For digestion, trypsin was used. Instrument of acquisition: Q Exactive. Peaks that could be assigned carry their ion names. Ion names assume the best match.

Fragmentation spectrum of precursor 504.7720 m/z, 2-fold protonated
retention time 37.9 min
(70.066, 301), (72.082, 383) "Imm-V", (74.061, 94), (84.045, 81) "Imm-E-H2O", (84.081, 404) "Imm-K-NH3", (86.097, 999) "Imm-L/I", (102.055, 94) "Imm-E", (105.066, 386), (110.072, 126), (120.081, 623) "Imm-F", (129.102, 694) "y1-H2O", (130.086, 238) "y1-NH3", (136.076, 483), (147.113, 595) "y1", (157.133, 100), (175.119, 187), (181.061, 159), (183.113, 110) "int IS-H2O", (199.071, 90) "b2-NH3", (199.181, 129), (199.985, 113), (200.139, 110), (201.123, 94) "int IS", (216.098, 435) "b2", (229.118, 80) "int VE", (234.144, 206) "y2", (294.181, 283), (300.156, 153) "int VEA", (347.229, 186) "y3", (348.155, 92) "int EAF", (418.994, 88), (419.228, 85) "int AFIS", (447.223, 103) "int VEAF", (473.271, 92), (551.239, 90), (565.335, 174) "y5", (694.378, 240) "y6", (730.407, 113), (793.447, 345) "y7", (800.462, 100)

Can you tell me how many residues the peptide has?
The peptide has 9 residues.

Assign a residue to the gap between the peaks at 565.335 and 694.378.
Observed difference: 129.043. Matching residue: glutamate (E). Residue mass: 129.043.

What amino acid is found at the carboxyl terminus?
It is lysine (K).

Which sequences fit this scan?
* SQVEAFISK 99%

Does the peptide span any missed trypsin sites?
No missed sites.